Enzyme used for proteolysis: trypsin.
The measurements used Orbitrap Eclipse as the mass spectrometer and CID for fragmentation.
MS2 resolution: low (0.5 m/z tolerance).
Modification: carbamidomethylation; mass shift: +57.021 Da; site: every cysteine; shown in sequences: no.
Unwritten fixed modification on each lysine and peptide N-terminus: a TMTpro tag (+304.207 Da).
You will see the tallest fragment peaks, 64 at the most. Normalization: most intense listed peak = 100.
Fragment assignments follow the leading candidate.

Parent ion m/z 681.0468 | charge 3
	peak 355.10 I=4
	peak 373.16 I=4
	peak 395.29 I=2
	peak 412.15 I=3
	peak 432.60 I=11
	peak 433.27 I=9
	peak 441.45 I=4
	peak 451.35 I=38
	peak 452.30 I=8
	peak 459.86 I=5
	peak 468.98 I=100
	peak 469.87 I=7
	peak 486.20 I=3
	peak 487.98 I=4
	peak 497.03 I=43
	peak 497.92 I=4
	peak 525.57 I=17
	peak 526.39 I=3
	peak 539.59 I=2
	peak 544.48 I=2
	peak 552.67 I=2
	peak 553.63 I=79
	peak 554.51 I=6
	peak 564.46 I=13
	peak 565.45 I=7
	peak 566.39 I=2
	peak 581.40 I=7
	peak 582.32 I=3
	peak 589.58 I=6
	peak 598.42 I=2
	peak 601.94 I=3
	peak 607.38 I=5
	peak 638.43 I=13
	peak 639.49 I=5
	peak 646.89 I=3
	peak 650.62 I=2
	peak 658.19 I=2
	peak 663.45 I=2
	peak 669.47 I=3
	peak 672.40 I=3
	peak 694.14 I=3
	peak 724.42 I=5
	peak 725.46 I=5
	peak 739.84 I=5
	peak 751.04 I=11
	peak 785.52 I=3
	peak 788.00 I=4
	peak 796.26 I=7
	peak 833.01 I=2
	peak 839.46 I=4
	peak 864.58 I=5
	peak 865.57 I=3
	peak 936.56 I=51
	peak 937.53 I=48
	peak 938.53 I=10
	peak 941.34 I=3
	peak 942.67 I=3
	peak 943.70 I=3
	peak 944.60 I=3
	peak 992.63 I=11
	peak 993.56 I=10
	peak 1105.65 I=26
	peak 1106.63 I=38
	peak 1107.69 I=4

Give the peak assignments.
{"451.35": "y1", "452.30": "y1 13C", "497.03": "b7++ or y6++", "525.57": "y7++ or b8++", "553.63": "b9++", "564.46": "y2", "565.45": "y2 13C", "589.58": "y8++", "864.58": "b6", "992.63": "y6", "1106.63": "b9", "1107.69": "b9 13C"}

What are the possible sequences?
GSMRAGQGGHAYLK - fairly confident

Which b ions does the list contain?
b6 and b9.

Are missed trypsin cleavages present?
No cut occurred after R4, so the count is 1.

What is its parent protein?
Magnesium transporter NIPA2 (NIPA2, Q8N8Q9), residues 42 to 55.

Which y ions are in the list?
y1, y2, y6 and y8.